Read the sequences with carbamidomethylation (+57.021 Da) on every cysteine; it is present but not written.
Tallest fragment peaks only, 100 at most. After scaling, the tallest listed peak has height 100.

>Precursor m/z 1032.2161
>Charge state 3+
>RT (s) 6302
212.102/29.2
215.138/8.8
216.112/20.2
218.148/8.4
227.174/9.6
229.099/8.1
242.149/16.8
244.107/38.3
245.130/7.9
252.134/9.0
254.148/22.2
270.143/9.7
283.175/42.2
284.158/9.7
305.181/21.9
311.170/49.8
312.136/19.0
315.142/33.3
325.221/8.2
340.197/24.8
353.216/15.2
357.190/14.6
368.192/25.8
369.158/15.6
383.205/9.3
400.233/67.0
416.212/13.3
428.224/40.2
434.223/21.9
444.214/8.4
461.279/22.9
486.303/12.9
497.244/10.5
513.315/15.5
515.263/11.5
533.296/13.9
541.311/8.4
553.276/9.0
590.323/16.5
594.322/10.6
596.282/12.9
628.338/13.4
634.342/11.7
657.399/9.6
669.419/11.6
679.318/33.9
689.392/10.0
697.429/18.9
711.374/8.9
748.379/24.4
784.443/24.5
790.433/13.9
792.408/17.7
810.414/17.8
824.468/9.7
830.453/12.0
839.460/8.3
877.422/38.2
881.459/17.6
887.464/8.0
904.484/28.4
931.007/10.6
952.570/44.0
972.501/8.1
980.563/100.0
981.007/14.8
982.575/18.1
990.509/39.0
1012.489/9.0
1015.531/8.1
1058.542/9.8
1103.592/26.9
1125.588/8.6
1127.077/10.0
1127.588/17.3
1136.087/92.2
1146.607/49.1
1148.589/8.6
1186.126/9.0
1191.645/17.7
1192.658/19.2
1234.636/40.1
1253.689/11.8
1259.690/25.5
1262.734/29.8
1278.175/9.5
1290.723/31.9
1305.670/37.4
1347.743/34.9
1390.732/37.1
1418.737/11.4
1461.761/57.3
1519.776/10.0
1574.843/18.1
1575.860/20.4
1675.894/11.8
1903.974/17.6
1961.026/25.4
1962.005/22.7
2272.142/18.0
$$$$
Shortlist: {"LAGWISPVPGGVGPMTIAMLLENTVESAKR": "99%"}
Modifications: none
Calculated monoisotopic mass: 3093.6355 Da
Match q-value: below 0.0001
Protein's organism: Nitrospira moscoviensis
Residues whose order the peaks leave open: L1-G3, P7-V8, P9-V12, P14-M15, L21-E22, S27-R30
Fragment annotation:
212.10,int(PGG)
242.15,b3
254.15,int(VPG)
284.16,int(SPV)
311.17,int(VPGG)
315.14,int(AGW)
357.19,int(GWI)
368.19,int(PGGVG)
400.23,a4
416.21,int(ESAK)
428.22,b4
461.28,y4
513.32,a5
541.31,b5
590.32,y5
628.34,b6
689.39,y6
790.43,y7
824.47,b8
887.46,y8-NH3
904.48,y8
972.50,y18-NH3²⁺
981.01,y18²⁺
1127.08,y22-H2O²⁺
1127.59,y22-NH3²⁺
1136.09,y22²⁺
1146.61,y10
1191.65,b13
1259.69,y11
1390.73,y12
1418.74,y27-NH3²⁺
1461.76,y13
1574.84,y14
1675.89,y15
1903.97,y17
1961.03,y18

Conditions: The material is from Nitrospira moscoviensis. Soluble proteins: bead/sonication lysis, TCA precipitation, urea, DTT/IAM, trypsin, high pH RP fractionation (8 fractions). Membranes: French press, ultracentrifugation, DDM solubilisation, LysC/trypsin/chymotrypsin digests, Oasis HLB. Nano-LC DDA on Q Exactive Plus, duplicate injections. enzyme=trypsin.